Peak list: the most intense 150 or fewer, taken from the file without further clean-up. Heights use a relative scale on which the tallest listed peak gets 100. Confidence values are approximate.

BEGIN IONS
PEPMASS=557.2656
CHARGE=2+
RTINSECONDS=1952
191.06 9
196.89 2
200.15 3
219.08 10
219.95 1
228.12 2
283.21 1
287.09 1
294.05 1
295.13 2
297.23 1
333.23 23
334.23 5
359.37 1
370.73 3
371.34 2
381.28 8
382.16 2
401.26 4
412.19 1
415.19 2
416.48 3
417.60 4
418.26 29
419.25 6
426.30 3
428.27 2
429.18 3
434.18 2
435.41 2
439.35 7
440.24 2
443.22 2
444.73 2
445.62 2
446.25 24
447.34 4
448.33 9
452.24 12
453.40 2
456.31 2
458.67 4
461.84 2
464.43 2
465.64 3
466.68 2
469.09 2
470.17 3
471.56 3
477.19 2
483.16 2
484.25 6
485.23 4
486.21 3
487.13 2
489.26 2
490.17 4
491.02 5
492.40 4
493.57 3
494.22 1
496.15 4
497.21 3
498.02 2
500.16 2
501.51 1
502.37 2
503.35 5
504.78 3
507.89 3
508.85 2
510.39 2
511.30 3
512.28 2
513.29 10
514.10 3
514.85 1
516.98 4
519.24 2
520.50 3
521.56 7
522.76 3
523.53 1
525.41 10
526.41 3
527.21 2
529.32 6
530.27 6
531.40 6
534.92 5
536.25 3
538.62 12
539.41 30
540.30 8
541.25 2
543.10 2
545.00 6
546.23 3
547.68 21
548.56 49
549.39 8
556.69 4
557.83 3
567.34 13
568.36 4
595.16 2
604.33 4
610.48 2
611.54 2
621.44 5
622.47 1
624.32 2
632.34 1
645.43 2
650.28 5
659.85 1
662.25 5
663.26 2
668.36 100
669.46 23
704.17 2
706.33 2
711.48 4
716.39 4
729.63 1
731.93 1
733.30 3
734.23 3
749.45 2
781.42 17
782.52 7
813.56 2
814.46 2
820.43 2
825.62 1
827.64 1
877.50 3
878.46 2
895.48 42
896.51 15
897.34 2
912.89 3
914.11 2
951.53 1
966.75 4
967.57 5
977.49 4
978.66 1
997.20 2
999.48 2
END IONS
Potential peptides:
1. FANITDASM(+15.99)K: 0.99
Monoisotopic mass: 1112.5172 Da
Mass error: -0.5 ppm
Bond coverage: 7 of 9
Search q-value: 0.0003
Observed mass: 1112.517 Da
Order not fixed by the main ion series: F1-A2, S8-M9
Fragment matches: 381.28 y3, 452.24 y4, 567.34 y5, 668.36 y6, 781.42 y7, 895.48 y8, 448.33 y8++, 219.08 b2, 333.23 b3, 446.25 b4, 967.57 b9, 877.50 y8-H2O, 428.27 b4-H2O, 429.18 b4-NH3, 529.32 b5-H2O, 716.39 b7-NH3, 191.06 a2, 418.26 a4, 548.56 precursor-H2O++, 382.16 y3 M+1, 447.34 b4 M+1, 453.40 y4 M+1, 568.36 y5 M+1, 669.46 y6 M+1, 782.52 y7 M+1, 896.51 y8 M+1

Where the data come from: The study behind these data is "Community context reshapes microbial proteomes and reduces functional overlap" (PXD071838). Seven gut bacterial species were grown in YCFA medium with wheat straw fiber or fructose as single cultures, pairwise cultures and four-member consortia to test how community partners reshape each species' proteome. Cell pellets and culture supernatants were profiled by GeLC-MS/MS or fractionated shotgun proteomics. Digestion enzyme: trypsin. Fragmentation type: CID. Fragments were measured at unit resolution, so match them within 0.5 m/z.